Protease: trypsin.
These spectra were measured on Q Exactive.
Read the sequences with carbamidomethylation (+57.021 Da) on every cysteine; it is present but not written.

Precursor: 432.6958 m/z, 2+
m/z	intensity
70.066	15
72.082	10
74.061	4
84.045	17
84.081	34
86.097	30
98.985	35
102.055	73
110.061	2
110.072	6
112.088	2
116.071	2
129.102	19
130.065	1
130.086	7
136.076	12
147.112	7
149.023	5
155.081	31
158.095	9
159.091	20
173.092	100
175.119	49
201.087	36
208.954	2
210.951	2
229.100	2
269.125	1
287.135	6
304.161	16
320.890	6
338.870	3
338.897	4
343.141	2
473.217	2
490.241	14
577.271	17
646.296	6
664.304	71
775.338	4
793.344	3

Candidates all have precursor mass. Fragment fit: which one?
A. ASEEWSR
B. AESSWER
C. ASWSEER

AESSWER, option B. Matching b and y ions: 3 for A, 7 for B and 3 for C.

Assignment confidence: almost certain
Peak annotations:
imm E-H2O: 84.05
imm E: 102.06
imm R-NH3: 112.09
y1-NH3: 158.10
imm W: 159.09
a2: 173.09
y1: 175.12
b2: 201.09
y2-NH3: 287.14
y2: 304.16
y3-NH3: 473.22
y3: 490.24
y4: 577.27
y5-H2O: 646.30
y5: 664.30
y6-H2O: 775.34
y6: 793.34